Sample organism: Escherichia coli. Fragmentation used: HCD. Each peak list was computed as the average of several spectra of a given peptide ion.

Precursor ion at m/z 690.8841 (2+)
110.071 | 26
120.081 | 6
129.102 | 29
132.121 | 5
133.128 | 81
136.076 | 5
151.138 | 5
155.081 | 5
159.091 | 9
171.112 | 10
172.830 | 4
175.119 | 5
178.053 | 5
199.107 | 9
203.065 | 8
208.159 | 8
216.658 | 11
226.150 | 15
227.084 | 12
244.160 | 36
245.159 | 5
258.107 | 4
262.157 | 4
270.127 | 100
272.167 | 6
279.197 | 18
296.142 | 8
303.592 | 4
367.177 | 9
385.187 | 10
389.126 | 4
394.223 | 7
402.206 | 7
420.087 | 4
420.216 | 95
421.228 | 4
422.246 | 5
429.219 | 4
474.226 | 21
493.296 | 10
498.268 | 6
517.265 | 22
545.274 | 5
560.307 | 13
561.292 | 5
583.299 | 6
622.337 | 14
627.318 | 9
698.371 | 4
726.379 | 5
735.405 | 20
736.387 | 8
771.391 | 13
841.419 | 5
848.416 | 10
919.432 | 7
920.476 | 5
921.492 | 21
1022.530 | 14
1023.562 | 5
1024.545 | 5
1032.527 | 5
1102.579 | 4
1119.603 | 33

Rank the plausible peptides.
EK[+4.0251]PTWLEVDAGK[+4.0251] 0.99

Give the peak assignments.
[(151.138, "y1"), (208.159, "y2"), (279.197, "y3"), (394.223, "y4"), (493.296, "y5"), (622.337, "y6"), (735.405, "y7"), (921.492, "y8"), (1022.530, "y9"), (1119.603, "y10"), (560.307, "y10²⁺"), (1102.579, "b9"), (133.128, "y1-H2O"), (244.160, "b2-H2O"), (367.177, "int(PTW-H2O)"), (385.187, "int(PTW)"), (429.219, "int(WLE)"), (498.268, "int(PTWL)"), (627.318, "int(PTWLE)"), (726.379, "int(PTWLEV)"), (159.091, "imm. W"), (245.159, "b2-H2O isotope")]

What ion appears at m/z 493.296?
At m/z 493.296: y5, corresponding to the last 5 residues (VDAGK), charge 1+.